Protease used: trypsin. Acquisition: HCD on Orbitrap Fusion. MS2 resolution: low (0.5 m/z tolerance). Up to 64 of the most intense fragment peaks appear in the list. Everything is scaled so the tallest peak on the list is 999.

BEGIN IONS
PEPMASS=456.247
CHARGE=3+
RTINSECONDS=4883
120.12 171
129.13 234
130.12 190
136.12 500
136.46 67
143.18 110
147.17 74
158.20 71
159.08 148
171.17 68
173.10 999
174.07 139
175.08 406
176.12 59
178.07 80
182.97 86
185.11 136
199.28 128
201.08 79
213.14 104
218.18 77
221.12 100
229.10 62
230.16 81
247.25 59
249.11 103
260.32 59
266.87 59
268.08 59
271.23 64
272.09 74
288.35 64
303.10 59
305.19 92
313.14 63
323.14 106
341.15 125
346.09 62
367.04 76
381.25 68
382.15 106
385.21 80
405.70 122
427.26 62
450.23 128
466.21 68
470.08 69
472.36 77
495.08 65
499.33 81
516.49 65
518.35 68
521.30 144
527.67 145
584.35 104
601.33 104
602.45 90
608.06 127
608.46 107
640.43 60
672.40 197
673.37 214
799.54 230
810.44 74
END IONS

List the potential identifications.
SLLDEHAEALLR - high

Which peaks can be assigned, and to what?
[(173.10, "a2"), (175.08, "y1"), (201.08, "b2"), (288.35, "y2"), (405.70, "y7++"), (450.23, "parent-H2O+++"), (472.36, "y4"), (527.67, "y9++"), (601.33, "y5"), (640.43, "y11++"), (672.40, "y6")]

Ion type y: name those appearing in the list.
y1, y2, y4, y5, y6, y7, y9 and y11.

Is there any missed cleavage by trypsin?
No missed sites.